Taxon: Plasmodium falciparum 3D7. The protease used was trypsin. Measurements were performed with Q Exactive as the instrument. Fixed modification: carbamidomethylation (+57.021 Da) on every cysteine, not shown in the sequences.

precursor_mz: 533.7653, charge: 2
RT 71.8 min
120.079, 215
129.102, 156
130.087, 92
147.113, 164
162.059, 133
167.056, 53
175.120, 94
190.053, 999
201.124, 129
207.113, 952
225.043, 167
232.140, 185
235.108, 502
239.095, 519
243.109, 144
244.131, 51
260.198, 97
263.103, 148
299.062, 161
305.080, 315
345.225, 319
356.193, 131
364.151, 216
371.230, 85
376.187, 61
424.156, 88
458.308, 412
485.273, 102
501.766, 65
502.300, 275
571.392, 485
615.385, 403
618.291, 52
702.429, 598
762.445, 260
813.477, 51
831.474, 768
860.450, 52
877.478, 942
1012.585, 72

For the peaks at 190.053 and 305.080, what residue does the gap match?
The spacing of 115.027 matches aspartate (D), whose residue mass is 115.027.

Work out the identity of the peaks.
y_1 at 147.113, y_2 at 260.198, y_4 at 502.300, y_5 at 615.385, y_6 at 762.445, y_7 at 877.478, b_1 at 190.053, b_2 at 305.080, y_1-H2O at 129.102, y_1-NH3 at 130.087, y_3-NH3 at 371.230, y_4-NH3 at 485.273, y_7-NH3 at 860.450, a_1 at 162.059, a_3 at 424.156, precursor-CH4SO^2+ at 501.766, internal LNQ at 356.193, internal DFL at 376.187, immonium F at 120.079

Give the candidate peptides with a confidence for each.
[Acetyl]-M[Oxidation]DFLNQIK 0.99
Probable co-eluting peptide: SFEMLILGR, 2+, precursor 533.29. Ions: y_1 at 175.120, y_2 at 232.140, b_2 at 235.108, y_3 at 345.225, b_3 at 364.151, y_4 at 458.308, y_5 at 571.392, y_6 at 702.429, y_7 at 831.474